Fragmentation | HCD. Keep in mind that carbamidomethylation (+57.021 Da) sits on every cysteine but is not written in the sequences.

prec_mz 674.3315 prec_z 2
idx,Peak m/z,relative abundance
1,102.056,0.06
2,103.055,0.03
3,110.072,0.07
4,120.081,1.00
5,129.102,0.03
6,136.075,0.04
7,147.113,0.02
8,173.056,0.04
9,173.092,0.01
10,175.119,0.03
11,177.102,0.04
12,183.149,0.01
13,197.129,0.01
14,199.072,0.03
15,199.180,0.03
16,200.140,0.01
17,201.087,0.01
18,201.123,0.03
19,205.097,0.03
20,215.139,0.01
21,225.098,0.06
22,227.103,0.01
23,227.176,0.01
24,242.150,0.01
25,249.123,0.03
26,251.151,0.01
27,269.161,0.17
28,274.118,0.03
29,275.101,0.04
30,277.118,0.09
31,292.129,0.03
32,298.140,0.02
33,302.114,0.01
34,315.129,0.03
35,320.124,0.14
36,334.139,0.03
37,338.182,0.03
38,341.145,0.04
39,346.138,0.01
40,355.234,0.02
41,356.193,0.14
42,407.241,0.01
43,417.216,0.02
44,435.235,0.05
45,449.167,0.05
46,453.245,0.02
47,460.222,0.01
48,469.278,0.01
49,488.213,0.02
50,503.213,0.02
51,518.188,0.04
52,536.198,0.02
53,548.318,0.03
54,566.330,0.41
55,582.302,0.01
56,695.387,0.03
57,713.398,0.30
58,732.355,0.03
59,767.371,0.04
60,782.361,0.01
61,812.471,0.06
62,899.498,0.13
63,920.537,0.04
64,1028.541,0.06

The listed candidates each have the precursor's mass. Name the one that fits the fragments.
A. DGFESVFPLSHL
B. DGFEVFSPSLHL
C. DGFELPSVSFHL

The peptide is DGFESVFPLSHL (A). Number of matched b and y ions: 12 for A, 8 for B and 6 for C.

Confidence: high
Assigned peaks: 269.161 = y2+, 356.193 = y3+, 469.278 = y4+, 566.330 = y5+, 713.398 = y6+, 812.471 = y7+, 899.498 = y8+, 1028.541 = y9+, 173.056 = b2+, 320.124 = b3+, 449.167 = b4+, 536.198 = b5+, 251.151 = y2-H2O+, 338.182 = y3-H2O+, 548.318 = y5-H2O+, 695.387 = y6-H2O+, 302.114 = b3-H2O+, 518.188 = b5-H2O+, 292.129 = a3+, 177.102 = int GF-CO, 201.123 = int LS, 205.097 = int GF, 225.098 = int SH, 249.123 = int FE-CO, 277.118 = int FE, 334.139 = int GFE, 435.235 = int PLSH, 102.056 = immonium E, 110.072 = immonium H, 120.081 = immonium F